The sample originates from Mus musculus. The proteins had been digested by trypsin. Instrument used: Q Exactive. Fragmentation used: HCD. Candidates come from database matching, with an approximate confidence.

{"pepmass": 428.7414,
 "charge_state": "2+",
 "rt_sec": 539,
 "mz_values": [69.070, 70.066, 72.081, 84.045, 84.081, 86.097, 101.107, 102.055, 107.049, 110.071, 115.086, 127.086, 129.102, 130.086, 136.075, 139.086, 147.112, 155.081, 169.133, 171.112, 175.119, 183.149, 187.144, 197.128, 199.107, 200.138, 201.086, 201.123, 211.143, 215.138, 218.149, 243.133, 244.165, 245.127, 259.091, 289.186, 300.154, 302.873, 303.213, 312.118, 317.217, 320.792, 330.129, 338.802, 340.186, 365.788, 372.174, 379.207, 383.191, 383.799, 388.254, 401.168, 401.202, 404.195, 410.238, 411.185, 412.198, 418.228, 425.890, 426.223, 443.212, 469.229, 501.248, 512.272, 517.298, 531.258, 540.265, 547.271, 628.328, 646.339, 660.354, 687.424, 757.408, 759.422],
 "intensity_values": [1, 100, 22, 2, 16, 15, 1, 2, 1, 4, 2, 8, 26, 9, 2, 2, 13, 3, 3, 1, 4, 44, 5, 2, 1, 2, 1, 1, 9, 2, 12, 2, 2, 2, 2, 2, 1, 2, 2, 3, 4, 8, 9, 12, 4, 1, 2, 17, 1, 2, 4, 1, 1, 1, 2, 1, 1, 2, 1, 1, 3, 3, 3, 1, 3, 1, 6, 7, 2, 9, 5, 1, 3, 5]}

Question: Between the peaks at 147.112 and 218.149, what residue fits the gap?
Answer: That is a gap of 71.037, so it matches alanine (A) (residue mass 71.037).

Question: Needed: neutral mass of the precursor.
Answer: Result 855.468 Da; calc: (m/z − 1.00728) × 2.

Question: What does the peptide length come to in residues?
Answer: The peptide is 8 residues long.

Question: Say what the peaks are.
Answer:
ion	m/z
y1	147.112
y2	218.149
y3	289.186
y4	418.228
y5	547.271
y6	660.354
y7	757.408
y7²⁺	379.207
b2	197.128
y1-H2O	129.102
y1-NH3	130.086
y2-H2O	200.138
y2-NH3	201.123
y4-NH3	401.202
a2	169.133
internal-PI-CO	183.149
internal-EA	201.086
internal-PI	211.143
internal-IE-CO	215.138
internal-IE	243.133
internal-EE	259.091
internal-EEA-H2O	312.118
internal-EEA	330.129
internal-PIE	340.186
internal-IEE	372.174
internal-EEAA	401.168
internal-IEEA	443.212
internal-PIEE	469.229
internal-PIEEA	540.265
Imm-P	70.066
Imm-V	72.081
Imm-E-H2O	84.045
Imm-K-NH3	84.081
Imm-L/I	86.097
Imm-K	101.107
Imm-E	102.055

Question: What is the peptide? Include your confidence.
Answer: {"VPIEEAAK": "99%"}

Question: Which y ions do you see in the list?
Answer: y1, y2, y3, y4, y5, y6 and y7.